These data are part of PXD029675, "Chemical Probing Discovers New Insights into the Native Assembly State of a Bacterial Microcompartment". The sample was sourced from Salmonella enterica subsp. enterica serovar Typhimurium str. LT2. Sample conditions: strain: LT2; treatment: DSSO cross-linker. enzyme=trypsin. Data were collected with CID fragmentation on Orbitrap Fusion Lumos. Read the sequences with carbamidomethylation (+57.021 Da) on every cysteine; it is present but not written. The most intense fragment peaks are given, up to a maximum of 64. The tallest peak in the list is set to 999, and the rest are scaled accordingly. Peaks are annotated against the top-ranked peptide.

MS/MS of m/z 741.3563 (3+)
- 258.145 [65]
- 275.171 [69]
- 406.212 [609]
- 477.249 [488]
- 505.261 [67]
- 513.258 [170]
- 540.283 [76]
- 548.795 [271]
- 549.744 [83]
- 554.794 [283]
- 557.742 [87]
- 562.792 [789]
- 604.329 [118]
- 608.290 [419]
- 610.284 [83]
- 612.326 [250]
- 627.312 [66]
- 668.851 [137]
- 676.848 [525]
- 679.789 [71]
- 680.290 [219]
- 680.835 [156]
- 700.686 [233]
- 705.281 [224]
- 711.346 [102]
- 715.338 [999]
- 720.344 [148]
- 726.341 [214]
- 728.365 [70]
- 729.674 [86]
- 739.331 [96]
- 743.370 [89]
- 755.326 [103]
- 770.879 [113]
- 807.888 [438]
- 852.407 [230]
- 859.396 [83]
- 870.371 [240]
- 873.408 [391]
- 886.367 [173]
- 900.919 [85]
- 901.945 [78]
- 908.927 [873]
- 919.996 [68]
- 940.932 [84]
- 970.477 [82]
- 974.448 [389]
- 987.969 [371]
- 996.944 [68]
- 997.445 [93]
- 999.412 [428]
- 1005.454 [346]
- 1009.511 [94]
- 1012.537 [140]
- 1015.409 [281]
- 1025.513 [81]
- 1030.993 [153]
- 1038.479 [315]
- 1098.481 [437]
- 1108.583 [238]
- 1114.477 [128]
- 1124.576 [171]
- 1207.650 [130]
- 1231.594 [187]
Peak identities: [(275.171, "y2"), (406.212, "y3"), (477.249, "y4"), (608.290, "y5"), (739.331, "y6"), (870.371, "y7"), (999.412, "y8"), (1098.481, "y9"), (549.744, "y9^2"), (940.932, "y16^2"), (1005.454, "y17^2"), (1025.513, "b9"), (513.258, "b9^2"), (1124.576, "b10"), (562.792, "b10^2"), (612.326, "b11^2"), (676.848, "b12^2"), (807.888, "b14^2"), (873.408, "b15^2"), (908.927, "b16^2"), (974.448, "b17^2"), (1038.479, "b18^2"), (258.145, "y2-NH3"), (996.944, "y17-NH3^2"), (997.445, "y17-NH3^2 M+1")]
Best hit: IVEVVSHM[+15.9949]NVVEMMMAMQK
How sure: moderate
Other candidates: IVEVVSHMNVVEM[+15.9949]MMAMQK [very weak]; IVEVVSHMNVVEMM[+15.9949]MAMQK [very weak]
Localization is not certain.
Measured neutral mass: 2221.047 Da